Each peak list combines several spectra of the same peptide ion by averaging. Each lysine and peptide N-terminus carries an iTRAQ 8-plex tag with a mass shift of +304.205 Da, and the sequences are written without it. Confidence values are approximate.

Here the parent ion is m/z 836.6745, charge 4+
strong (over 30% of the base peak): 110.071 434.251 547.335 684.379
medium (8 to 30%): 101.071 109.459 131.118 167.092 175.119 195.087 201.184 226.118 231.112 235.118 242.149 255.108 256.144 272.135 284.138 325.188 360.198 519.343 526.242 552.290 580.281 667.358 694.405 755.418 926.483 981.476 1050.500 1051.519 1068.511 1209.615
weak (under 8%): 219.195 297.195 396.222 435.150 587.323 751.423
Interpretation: EIFGDDSVLQFGGGTLGHPWGNAPGAVANR
ID confidence: fairly high
Could also be: -
PTMs: only the fixed ones | Elemental formula: C142[13C]7H223N42[15N]O45 | Monoisotopic mass: 3342.6688 Da | Share of listed intensity explained: 88% | Bond coverage: 13 of 29 | From protein: Ribulose bisphosphate carboxylase large chain (rbcL, O03042) | Residues whose order the peaks leave open: V8-H18, P19-W20, G21-N22, G25-V27, A28-N29
What each peak is: 101.071 (immonium Q), 110.071 (immonium H), 167.092 (int GH-CO), 175.119 (y1), 195.087 (int GH), 226.118 (int APG), 235.118 (int HP), 242.149 (int LQ), 256.144 (int PW-CO), 272.135 (y2-NH3), 284.138 (int PW), 325.188 (int PGAV), 360.198 (y3), 396.222 (int PGAVA), 434.251 (b1), 435.150 (int FGDD), 519.343 (a2), 526.242 (int PWGNA), 547.335 (b2), 587.323 (y6), 667.358 (y7-NH3), 684.379 (y7), 694.405 (b3), 751.423 (b4), 755.418 (y8), 926.483 (y10), 981.476 (b6), 1050.500 (b7-H2O), 1051.519 (b7-H2O+i), 1068.511 (b7), 1209.615 (y12)

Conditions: Sample organism: Arabidopsis thaliana. Fragmentation mode: HCD.